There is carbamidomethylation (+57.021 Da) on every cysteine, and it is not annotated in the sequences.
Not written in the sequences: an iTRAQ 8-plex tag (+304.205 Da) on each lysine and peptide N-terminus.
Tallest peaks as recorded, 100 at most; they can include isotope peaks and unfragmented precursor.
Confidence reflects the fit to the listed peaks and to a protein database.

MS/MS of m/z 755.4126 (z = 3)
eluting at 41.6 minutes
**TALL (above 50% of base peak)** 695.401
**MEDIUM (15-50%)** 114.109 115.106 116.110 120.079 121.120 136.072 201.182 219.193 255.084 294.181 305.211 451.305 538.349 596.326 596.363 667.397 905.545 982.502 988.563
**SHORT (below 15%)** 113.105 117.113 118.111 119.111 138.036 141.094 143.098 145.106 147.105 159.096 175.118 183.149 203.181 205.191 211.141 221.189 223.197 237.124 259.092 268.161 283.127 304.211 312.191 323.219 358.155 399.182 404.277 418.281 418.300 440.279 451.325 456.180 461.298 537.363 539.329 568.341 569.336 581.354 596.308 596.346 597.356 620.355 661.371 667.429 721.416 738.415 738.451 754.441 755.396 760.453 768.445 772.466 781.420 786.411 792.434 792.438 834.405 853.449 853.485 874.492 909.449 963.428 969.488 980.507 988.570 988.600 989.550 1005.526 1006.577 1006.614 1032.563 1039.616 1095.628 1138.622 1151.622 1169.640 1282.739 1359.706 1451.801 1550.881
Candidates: {"SGFVPITYLEDAESK": 0.99}
Mods: only the fixed ones | Chemical formula: C89[13C]14H162N22[15N]2O32 | Monoisotopic mass: 2263.2197 Da | Matched intensity: 47% | Bond coverage: 11 of 14 | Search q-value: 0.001 | Specificity: one end was not made by the enzyme
Annotation:
* 695.40 = b4
* 136.07 = immonium Y
* 538.35 = y2
* 596.33 = b3
* 667.40 = y3
* 294.18 = int(PIT-H2O)
* 905.55 = b6
* 121.12 = reporter
* 982.50 = y6
* 116.11 = reporter
* 115.11 = reporter
* 114.11 = reporter
* 305.21 = whole tag
* 451.33 = y1
* 113.11 = reporter
* 119.11 = reporter
* 312.19 = int(PIT)
* 1169.64 = b8
* 738.42 = y4
* 1006.58 = b7
* 118.11 = reporter
* 988.57 = b7-H2O
* 853.45 = y5
* 117.11 = reporter
* 568.34 = a3
* 1359.71 = y9
* 1282.74 = b9
* 1151.62 = b8-H2O
* 721.42 = y4-NH3

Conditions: The sample was sourced from Arachis hypogaea. Experimental condition: run type: fraction series; material: shell; extract: high-pH reversed-phase peptide fraction; itraq channels: mixed treatment conditions. Cleavage enzyme: trypsin. MS instrument: TripleTOF 5600.